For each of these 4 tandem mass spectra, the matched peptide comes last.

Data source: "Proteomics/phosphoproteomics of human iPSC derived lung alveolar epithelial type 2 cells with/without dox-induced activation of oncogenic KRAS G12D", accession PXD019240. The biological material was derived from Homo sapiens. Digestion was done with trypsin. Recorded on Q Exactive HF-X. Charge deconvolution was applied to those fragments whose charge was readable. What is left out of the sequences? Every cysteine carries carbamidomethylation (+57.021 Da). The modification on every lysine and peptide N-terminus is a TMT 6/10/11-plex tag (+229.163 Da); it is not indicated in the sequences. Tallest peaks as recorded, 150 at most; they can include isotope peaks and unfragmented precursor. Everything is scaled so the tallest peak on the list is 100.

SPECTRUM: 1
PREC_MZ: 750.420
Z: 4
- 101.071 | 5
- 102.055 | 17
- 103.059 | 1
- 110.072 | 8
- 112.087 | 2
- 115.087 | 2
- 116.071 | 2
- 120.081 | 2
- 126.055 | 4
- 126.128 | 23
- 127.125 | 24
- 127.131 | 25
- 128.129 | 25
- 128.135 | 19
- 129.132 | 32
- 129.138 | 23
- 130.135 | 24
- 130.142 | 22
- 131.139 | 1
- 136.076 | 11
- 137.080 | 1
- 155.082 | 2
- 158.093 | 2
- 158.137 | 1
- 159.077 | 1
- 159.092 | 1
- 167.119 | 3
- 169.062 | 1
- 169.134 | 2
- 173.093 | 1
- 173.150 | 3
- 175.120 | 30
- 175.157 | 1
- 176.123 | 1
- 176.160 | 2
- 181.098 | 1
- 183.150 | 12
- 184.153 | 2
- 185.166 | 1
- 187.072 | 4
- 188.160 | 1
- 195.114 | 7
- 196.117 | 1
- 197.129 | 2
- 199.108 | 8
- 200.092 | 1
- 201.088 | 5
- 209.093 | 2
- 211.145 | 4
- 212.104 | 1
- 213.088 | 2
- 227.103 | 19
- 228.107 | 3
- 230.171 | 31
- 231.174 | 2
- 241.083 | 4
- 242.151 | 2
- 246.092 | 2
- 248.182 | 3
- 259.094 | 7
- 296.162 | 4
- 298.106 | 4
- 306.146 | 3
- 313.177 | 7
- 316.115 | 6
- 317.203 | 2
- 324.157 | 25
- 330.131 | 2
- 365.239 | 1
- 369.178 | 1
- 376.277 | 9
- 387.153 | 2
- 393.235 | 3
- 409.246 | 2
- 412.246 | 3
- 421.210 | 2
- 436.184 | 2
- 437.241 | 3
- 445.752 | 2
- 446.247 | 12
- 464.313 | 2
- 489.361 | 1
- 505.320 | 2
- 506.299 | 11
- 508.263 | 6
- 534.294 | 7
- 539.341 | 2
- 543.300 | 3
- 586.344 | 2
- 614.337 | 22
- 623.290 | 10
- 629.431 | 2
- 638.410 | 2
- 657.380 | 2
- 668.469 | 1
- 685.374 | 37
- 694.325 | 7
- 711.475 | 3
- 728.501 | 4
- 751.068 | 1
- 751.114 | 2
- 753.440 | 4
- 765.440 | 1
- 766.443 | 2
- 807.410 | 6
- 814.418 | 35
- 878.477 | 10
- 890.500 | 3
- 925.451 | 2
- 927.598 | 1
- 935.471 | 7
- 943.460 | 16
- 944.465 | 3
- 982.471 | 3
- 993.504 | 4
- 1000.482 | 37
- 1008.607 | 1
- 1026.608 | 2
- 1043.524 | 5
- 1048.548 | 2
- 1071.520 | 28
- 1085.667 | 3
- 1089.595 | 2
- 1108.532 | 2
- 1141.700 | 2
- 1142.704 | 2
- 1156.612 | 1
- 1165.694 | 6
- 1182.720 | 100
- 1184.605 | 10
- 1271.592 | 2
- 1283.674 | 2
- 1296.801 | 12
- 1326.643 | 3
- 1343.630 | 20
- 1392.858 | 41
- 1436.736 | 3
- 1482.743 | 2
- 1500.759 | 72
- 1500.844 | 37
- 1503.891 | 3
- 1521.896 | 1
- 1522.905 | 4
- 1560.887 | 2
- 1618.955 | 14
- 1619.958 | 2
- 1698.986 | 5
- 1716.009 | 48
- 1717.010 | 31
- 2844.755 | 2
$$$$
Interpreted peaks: 175.12 [y1] | 728.50 [y4] | 927.60 [y6] | 1085.67 [y8] | 1182.72 [y9] | 1392.86 [y11] | 1521.90 [y12] | 1618.96 [y13] | 1716.01 [y14] | 317.20 [b1] | 446.25 [b2] | 543.30 [b3] | 614.34 [b4] | 685.37 [b5] | 814.42 [b6] | 943.46 [b7] | 1000.48 [b8] | 1071.52 [b9] | 1184.61 [b10] | 1283.67 [b11] | 158.09 [y1-NH3] | 711.48 [y4-NH3] | 1165.69 [y9-NH3] | 1503.89 [y12-H2O] | 1698.99 [y14-NH3] | 925.45 [b7-H2O] | 982.47 [b8-H2O] | 586.34 [a4] | 657.38 [a5] | 1043.52 [a9] | 1156.61 [a10] | 155.08 [internal PG] | 159.08 [internal GT] | 167.12 [internal PP-CO] | 169.06 [internal EG-H2O] | 169.13 [internal VP-CO] | 173.09 [internal TA] | 183.15 [internal PI-CO] | 187.07 [internal EG] | 195.11 [internal PP] | 197.13 [internal VP] | 199.11 [internal EP-CO] | 201.09 [internal AE] | 209.09 [internal EP-H2O] | 211.15 [internal PI] | 227.10 [internal EP] | 241.08 [internal EE-H2O] | 242.15 [internal GAL] | 259.09 [internal EE] | 298.11 [internal EEG-H2O] | 306.15 [internal PPE-H2O] | 316.12 [internal EEG] | 324.16 [internal PPE] | 330.13 [internal AEE] | 369.18 [internal EPAA] | 387.15 [internal AEEG] | 421.21 [internal PPEP] | 437.24 [internal PEPI] | 534.29 [internal PPEPI] | 101.07 [imm Q] | 102.06 [imm E] | 112.09 [imm R-NH3] | 230.17 [cleaved tag] | 126.13 [reporter] | 127.13 [reporter] | 127.13 [reporter] | 128.13 [reporter] | 128.14 [reporter] | 129.13 [reporter] | 129.14 [reporter] | 130.14 [reporter] | 130.14 [reporter] | 131.14 [reporter] | 103.06 [imm E isotope] | 176.12 [y1 isotope] | 184.15 [internal PI-CO isotope] | 196.12 [internal PP isotope] | 228.11 [internal EP isotope] | 231.17 [cleaved tag isotope] | 944.47 [b7 isotope] | 1619.96 [y13 isotope] | 1717.01 [y14 isotope]
Ranked matches:
1) SEPAAEEGALVPPEPIPGTAQPVKR: 0.99
Formula: C128[13C]8H222N32[15N]2O41 | Matched intensity: 73% | Neutral mass: 2997.651 Da | Residues whose order the peaks leave open: P15-I16, G18-T19, A20-Q21, P22-K24

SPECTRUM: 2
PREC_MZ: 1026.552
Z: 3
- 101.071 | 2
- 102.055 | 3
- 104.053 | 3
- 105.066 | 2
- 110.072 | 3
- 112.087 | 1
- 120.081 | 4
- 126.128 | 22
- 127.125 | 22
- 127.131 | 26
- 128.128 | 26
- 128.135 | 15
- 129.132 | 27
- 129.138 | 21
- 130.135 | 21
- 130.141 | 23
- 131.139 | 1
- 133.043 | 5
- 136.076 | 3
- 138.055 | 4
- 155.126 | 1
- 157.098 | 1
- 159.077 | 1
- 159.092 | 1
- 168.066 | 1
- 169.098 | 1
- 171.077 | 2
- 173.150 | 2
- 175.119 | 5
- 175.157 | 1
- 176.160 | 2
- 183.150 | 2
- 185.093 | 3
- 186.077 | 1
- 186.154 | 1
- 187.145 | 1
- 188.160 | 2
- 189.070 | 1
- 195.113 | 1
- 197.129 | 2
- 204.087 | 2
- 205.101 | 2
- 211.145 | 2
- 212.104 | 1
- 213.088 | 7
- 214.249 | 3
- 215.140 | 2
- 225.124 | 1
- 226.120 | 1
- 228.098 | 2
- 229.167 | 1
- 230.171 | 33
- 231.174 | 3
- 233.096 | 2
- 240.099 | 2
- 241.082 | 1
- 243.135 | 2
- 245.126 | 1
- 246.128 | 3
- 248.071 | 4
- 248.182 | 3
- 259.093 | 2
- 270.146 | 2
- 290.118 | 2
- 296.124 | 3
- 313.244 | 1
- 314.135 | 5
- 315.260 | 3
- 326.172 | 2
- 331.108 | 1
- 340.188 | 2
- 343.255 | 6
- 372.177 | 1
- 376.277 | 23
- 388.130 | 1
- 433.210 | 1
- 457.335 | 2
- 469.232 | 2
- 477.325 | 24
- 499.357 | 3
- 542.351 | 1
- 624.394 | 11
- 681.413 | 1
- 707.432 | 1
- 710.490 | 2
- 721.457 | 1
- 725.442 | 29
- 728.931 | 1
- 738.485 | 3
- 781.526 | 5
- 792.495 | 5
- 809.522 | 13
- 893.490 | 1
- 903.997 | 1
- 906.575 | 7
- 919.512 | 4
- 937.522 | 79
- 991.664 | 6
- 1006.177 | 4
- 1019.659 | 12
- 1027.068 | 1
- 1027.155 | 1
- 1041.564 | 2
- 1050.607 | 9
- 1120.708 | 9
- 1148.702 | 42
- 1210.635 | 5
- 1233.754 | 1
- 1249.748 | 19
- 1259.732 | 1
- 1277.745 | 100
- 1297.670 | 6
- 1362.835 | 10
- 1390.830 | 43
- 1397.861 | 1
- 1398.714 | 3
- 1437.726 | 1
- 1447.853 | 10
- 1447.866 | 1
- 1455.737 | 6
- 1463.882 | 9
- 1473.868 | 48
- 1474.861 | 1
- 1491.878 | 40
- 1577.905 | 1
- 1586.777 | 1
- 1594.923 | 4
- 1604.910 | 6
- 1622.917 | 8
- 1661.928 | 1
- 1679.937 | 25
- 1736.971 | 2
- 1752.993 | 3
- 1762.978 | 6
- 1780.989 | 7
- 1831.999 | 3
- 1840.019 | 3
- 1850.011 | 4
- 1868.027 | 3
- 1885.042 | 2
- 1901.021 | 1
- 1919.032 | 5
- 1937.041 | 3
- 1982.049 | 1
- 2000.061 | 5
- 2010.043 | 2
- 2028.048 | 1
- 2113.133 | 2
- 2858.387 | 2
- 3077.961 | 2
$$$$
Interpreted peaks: 376.28 [y1] | 477.33 [y2] | 624.39 [y3] | 725.44 [y4] | 937.52 [y6] | 1050.61 [y7] | 1210.64 [y8] | 1297.67 [y9] | 1398.71 [y10] | 1455.74 [y11] | 1586.78 [y12] | 343.26 [b1] | 499.36 [b2] | 738.49 [b5] | 809.52 [b6] | 906.58 [b7] | 1019.66 [b8] | 1148.70 [b9] | 1277.75 [b10] | 1390.83 [b11] | 1491.88 [b12] | 1622.92 [b13] | 1679.94 [b14] | 1780.99 [b15] | 1868.03 [b16] | 2028.05 [b17] | 707.43 [y4-H2O] | 919.51 [y6-H2O] | 1437.73 [y11-H2O] | 721.46 [b5-NH3] | 792.50 [b6-NH3] | 1259.73 [b10-H2O] | 1473.87 [b12-H2O] | 1604.91 [b13-H2O] | 1661.93 [b14-H2O] | 1762.98 [b15-H2O] | 1850.01 [b16-H2O] | 2010.04 [b17-H2O] | 315.26 [a1] | 710.49 [a5] | 781.53 [a6] | 991.66 [a8] | 1120.71 [a9] | 1249.75 [a10] | 1362.84 [a11] | 1463.88 [a12] | 1594.92 [a13] | 1752.99 [a15] | 1840.02 [a16] | 2000.06 [a17] | 159.08 [internal GT] | 169.10 [internal PA] | 183.15 [internal PL-CO] | 185.09 [internal PD-CO] | 187.15 [internal LT-CO] | 189.07 [internal MG] | 197.13 [internal LT-H2O] | 205.10 [internal TM-CO] | 211.15 [internal PL] | 213.09 [internal PD] | 215.14 [internal LT] | 225.12 [internal LE-H2O] | 233.10 [internal TM] | 241.08 [internal EE-H2O] | 243.14 [internal LE] | 248.07 [internal SC] | 259.09 [internal EE] | 290.12 [internal TMG] | 296.12 [internal PDT-H2O] | 314.14 [internal PDT] | 326.17 [internal LPD] | 340.19 [internal PLE] | 372.18 [internal LEE] | 469.23 [internal PLEE] | 102.06 [imm E] | 104.05 [imm M] | 112.09 [imm R-NH3] | 120.08 [imm F] | 133.04 [imm C(cam)] | 230.17 [cleaved tag] | 126.13 [reporter] | 127.13 [reporter] | 127.13 [reporter] | 128.13 [reporter] | 128.14 [reporter] | 129.13 [reporter] | 129.14 [reporter] | 130.14 [reporter] | 130.14 [reporter] | 131.14 [reporter] | 231.17 [cleaved tag isotope] | 1474.86 [b12-H2O isotope]
Ranked matches:
1) LRPAAAPLEELTMGTSCLPDTFTK: 0.99
Formula: C130[13C]8H227N31[15N]2O41S2 | Matched intensity: 90% | Neutral mass: 3076.634 Da | Residues whose order the peaks leave open: P3-A5, P19-D20

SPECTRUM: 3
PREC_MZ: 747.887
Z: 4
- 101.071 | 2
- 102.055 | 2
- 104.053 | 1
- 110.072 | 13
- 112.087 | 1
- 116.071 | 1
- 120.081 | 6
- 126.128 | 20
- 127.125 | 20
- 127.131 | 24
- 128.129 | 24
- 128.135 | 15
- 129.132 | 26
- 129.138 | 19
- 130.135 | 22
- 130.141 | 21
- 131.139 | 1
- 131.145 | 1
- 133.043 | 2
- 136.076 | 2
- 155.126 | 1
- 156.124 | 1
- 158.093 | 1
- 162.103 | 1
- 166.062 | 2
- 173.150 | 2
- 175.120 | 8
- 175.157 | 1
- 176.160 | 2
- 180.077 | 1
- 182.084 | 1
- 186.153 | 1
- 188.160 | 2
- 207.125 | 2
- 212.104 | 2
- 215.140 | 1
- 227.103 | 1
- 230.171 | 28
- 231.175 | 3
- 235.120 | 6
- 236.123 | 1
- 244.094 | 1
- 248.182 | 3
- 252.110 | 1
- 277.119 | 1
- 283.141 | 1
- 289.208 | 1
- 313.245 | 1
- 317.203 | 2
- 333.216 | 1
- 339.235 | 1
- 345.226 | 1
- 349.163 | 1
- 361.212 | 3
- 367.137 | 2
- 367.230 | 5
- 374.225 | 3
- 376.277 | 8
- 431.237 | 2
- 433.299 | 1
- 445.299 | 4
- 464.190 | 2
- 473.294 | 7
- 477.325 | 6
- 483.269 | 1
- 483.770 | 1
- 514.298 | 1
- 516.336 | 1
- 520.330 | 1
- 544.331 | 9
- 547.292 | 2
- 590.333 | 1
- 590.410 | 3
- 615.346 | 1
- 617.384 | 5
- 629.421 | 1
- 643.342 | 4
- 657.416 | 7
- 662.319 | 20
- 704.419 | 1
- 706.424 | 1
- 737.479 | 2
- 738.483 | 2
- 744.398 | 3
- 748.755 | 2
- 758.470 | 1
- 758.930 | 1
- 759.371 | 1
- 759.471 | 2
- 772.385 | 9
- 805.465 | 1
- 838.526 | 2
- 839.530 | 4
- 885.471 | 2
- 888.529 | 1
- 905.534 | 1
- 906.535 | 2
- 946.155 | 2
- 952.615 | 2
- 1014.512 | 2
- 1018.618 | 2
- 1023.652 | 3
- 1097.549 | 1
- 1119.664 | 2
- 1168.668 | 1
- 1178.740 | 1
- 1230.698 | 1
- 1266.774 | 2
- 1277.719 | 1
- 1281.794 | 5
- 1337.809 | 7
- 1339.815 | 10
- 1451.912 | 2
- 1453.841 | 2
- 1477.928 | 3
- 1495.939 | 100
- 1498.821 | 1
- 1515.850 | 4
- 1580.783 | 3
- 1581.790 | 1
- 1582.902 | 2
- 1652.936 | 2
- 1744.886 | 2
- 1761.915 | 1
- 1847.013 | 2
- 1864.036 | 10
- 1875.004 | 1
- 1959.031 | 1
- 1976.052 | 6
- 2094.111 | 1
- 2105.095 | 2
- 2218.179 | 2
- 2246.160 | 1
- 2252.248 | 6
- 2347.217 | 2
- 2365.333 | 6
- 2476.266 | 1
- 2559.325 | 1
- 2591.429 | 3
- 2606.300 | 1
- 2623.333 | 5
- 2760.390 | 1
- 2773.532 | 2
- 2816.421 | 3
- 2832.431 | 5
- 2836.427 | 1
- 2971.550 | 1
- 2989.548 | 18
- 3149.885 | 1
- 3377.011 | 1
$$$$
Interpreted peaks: 175.12 [y1] | 345.23 [y3] | 706.42 [y6] | 1281.79 [y9] | 1453.84 [y11] | 1652.94 [y13] | 1864.04 [y15] | 361.21 [b1] | 547.29 [b2] | 662.32 [b3] | 759.37 [b4] | 158.09 [y1-NH3] | 1847.01 [y15-NH3] | 333.22 [a1] | 101.07 [imm Q] | 104.05 [imm M] | 110.07 [imm H] | 112.09 [imm R-NH3] | 120.08 [imm F] | 230.17 [cleaved tag] | 126.13 [reporter] | 127.13 [reporter] | 127.13 [reporter] | 128.13 [reporter] | 128.14 [reporter] | 129.13 [reporter] | 129.14 [reporter] | 130.14 [reporter] | 130.14 [reporter] | 131.14 [reporter] | 131.15 [reporter] | 231.18 [cleaved tag isotope]
Ranked matches:
1) MWDPHNDPNAQGDAFKTLFVAR: 0.90
Formula: C129[13C]8H204N34[15N]2O37S | Matched intensity: 44% | Neutral mass: 2987.519 Da | Residues whose order the peaks leave open: H5-D7, P8-N9, A10-Q11, G12-D13, A14-K16, T17-F19, V20-A21

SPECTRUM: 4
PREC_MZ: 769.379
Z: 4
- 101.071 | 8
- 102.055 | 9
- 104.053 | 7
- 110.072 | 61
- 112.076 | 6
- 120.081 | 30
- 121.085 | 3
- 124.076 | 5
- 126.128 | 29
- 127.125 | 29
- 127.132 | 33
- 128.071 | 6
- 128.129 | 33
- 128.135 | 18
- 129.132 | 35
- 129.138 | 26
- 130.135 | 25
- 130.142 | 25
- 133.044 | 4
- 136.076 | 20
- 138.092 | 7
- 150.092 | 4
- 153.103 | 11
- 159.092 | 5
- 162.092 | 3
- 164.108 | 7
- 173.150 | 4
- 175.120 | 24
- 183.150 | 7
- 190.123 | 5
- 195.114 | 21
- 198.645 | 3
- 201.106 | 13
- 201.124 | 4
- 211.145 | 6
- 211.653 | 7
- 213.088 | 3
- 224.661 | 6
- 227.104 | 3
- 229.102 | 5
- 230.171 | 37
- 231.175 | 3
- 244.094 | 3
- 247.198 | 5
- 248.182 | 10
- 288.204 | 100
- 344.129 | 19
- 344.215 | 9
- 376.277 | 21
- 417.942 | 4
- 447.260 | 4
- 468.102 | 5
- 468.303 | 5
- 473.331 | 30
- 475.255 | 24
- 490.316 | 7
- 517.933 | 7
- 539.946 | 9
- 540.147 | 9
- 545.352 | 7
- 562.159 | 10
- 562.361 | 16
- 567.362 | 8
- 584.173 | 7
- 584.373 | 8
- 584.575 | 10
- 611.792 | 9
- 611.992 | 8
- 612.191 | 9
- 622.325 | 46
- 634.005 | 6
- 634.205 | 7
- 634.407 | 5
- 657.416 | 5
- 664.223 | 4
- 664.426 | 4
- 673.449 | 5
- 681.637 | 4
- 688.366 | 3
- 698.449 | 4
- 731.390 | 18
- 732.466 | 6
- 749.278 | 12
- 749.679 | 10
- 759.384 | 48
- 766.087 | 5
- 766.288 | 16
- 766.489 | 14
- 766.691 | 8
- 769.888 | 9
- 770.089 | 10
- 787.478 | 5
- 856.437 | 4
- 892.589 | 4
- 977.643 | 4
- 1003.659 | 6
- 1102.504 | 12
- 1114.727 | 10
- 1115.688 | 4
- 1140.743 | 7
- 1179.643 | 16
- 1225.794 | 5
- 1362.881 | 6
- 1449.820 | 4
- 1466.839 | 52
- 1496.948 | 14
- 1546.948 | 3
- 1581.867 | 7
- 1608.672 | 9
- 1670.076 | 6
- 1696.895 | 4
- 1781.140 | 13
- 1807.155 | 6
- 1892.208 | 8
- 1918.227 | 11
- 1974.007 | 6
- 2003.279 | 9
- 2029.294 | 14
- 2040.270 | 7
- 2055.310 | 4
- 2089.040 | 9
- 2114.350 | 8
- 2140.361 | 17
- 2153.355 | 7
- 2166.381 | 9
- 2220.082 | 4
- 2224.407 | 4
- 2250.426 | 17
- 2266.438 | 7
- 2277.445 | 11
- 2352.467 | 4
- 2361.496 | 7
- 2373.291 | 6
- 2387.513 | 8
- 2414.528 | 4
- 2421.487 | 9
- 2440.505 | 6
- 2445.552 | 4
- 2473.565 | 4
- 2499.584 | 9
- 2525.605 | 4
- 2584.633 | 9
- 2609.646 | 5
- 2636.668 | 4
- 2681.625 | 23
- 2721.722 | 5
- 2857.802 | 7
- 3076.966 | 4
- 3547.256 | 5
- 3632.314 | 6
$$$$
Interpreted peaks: 175.12 [y1] | 288.20 [y2] | 1466.84 [y12] | 1581.87 [y13] | 1696.90 [y14] | 344.22 [b1] | 475.26 [b2] | 622.33 [b3] | 759.38 [b4] | 856.44 [b5] | 1102.50 [b7] | 1608.67 [b11] | 1449.82 [y12-NH3] | 447.26 [a2] | 731.39 [a4] | 344.13 [internal PMD] | 102.06 [imm E] | 104.05 [imm M] | 110.07 [imm H] | 120.08 [imm F] | 230.17 [cleaved tag] | 126.13 [reporter] | 127.13 [reporter] | 127.13 [reporter] | 128.13 [reporter] | 128.14 [reporter] | 129.13 [reporter] | 129.14 [reporter] | 130.14 [reporter] | 130.14 [reporter] | 121.09 [imm F isotope] | 231.18 [cleaved tag isotope]
Ranked matches:
1) NMFHPMDFEDDPLVLNEIREDLR: 0.90
Formula: C132[13C]4H209N34[15N]O42S2 | Matched intensity: 46% | Neutral mass: 3073.487 Da | Residues whose order the peaks leave open: M6-D7, F8-E9, P12-D21